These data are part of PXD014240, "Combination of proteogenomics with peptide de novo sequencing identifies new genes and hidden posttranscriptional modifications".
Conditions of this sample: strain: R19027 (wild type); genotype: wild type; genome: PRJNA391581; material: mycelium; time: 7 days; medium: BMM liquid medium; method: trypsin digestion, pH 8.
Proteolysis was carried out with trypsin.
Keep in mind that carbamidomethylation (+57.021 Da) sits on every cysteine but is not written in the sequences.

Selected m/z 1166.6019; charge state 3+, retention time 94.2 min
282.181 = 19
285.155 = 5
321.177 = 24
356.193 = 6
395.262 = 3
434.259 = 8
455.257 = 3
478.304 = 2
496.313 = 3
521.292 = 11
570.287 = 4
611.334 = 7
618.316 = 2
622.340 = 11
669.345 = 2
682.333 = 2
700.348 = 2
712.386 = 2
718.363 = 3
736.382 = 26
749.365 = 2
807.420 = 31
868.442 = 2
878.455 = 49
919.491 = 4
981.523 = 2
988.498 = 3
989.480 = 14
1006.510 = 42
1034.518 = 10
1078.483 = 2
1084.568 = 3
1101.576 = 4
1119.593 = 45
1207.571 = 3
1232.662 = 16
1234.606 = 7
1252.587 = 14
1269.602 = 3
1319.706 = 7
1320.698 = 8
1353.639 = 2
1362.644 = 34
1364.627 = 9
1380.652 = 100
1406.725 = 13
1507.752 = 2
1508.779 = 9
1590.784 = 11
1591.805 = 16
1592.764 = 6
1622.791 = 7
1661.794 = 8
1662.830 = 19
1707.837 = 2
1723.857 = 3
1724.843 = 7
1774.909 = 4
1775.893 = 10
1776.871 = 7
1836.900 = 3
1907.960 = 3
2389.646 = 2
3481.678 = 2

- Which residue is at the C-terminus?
  It is lysine (K).

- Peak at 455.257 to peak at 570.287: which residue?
  Here the gap is 115.030, a match for aspartate (D) with its residue mass of 115.027.

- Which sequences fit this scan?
  AAAAAVDVLHDMSQPIALTDTSSLLQAANTSLSSK
Probability correct: 99%
Runners-up: none

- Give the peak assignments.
  b14 = 1380.652, y9 = 878.455, y11 = 1119.593, y10 = 1006.510, b14-H2O = 1362.644, y8 = 807.420, y7 = 736.382, y3 = 321.177, int(PIA) = 282.181, y12 = 1232.662, y10-NH3 = 989.480, b13 = 1252.587, y14 = 1406.725, y5 = 521.292, y6 = 622.340, b16 = 1590.784, b11 = 1034.518, y13 isotope = 1320.698, y4 = 434.259, b17 = 1661.794, y13 = 1319.706, int(PIALTD) = 611.334, b13-H2O = 1234.606, y16 = 1622.791, b5 = 356.193, b4 = 285.155, b18 = 1774.909, b10 = 919.491, b7 = 570.287, y11-H2O = 1101.576, y10-H2O = 988.498, y17 = 1723.857, int(PIALT) = 496.313, int(PIAL) = 395.262, b6 = 455.257, y7-H2O = 718.363, y19 = 1907.960, b8 = 669.345

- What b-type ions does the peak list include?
  b4, b5, b6, b7, b8, b10, b11, b13, b14, b16, b17 and b18.

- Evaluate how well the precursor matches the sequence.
  The m/z should be 1166.5979 in theory, so the error is +3.4 ppm.

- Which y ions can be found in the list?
  y3, y4, y5, y6, y7, y8, y9, y10, y11, y12, y13, y14, y16, y17 and y19.